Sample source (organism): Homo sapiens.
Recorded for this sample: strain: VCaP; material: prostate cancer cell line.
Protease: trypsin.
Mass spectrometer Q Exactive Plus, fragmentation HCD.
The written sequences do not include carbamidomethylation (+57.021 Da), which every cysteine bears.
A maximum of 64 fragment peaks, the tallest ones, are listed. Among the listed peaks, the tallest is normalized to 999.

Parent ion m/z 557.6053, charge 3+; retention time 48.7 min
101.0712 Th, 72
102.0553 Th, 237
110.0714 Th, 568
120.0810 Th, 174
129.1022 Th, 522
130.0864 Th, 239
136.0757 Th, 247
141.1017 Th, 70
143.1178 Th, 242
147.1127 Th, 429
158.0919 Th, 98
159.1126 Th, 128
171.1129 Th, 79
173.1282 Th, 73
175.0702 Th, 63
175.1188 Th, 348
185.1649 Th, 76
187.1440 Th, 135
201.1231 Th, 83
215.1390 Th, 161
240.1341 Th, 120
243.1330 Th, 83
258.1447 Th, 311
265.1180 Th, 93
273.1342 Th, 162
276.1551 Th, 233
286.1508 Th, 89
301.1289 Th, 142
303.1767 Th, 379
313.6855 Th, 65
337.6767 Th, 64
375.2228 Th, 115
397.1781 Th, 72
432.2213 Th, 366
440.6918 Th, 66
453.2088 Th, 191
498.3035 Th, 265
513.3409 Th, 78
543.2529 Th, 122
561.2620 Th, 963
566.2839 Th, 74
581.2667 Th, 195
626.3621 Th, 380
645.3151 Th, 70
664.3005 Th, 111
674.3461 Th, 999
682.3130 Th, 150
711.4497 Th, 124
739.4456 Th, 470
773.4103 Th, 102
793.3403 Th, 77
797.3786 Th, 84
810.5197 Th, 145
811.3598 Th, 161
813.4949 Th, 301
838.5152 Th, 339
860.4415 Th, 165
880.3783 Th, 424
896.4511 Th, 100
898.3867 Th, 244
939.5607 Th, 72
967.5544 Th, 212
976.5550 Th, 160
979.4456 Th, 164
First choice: DSLHQTESVLEEQR
Reliability: confident
Alternatives: none close
Share of listed intensity explained: 52%
Bond coverage: 10 of 13
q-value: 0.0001
Taxon: Homo sapiens
Precursor neutral mass: 1669.794 Da
Residues the ladder does not order: D1-H4
Peak identities:
101.07 imm Q
102.06 imm E
110.07 imm H
158.09 y1-17
173.13 int(SL-28)
175.07 a2
175.12 y1
201.12 int(SL)
215.14 int(LE-28)
243.13 int(LE)
286.15 y2-17
303.18 y2
337.68 y5(2+)
397.18 b7-18(2+)
432.22 y3
440.69 b8-18(2+)
453.21 b4
543.25 y4-18
561.26 y4
581.27 b5
664.30 b6-18
674.35 y5
682.31 b6
773.41 y6
793.34 b7-18
811.36 b7
860.44 y7
880.38 b8-18
898.39 b8
979.45 b9-18